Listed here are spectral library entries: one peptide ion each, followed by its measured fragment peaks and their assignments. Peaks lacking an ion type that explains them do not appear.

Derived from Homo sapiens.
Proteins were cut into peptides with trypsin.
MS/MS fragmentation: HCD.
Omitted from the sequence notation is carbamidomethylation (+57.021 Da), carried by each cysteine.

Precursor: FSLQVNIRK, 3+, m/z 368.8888
- 120.0809(100) imm. F
- 129.1022(2) y1-H2O
- 130.0866(1) y1-NH3
- 147.1130(1) y1
- 173.1284(35) int(SL-CO)
- 183.1128(6) int(SL-H2O)
- 200.1392(3) y3-NH3^2
- 201.1234(8) int(SL)
- 207.1126(13) a2
- 235.1072(5) b2
- 242.1500(9) int(LQ)
- 286.1857(1) y2-NH3
- 303.2135(5) y2
- 329.1811(4) int(SLQ)
- 370.7258(18) y6-NH3^2
- 379.2363(5) y6^2
- 416.2972(6) y3
- 435.7788(6) y7^2
- 470.7830(1) y8-NH3^2
- 479.2959(7) y8^2
- 483.3028(1) int(VNIR)
- 513.3141(8) y4-NH3
- 530.3406(25) y4
- 612.3860(4) y5-NH3
- 629.4093(34) y5
- 740.4466(7) y6-NH3
- 757.4675(21) y6
Confidence in the match: 0.99

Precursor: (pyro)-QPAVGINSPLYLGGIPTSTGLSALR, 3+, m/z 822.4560
- 136.0759(10) imm. Y
- 143.1181(13) int(AV-CO)
- 171.1131(3) int(AV)
- 175.1192(3) y1
- 199.1081(4) int(PT)
- 200.1403(1) int(IN-CO)
- 228.1346(4) int(IN)
- 252.1347(3) a3
- 351.2032(18) a4
- 359.2411(1) y3
- 379.1986(12) b4
- 436.2196(20) b5
- 446.2732(3) y4
- 492.7790(1) y10-H2O^2
- 501.7838(32) y10^2
- 521.3101(7) a6
- 549.3030(8) b6
- 601.3325(1) int(PLYLGG)
- 616.3776(4) y6
- 663.3444(1) b7
- 717.4231(3) y7
- 732.3649(1) b8-H2O
- 750.3784(14) b8
- 801.4498(1) y16-NH3^2
- 804.4573(11) y8
- 858.4805(5) y17^2
- 887.4987(1) y9-H2O
- 905.5107(5) y9
- 943.4932(1) b10-NH3
- 960.5110(4) b10
- 984.5436(3) y10-H2O
- 1002.5595(100) y10
- 1123.5757(4) b11
- 1172.6559(4) y12
- 1229.6848(9) y13
- 1342.7559(3) y14
Confidence in the match: 0.99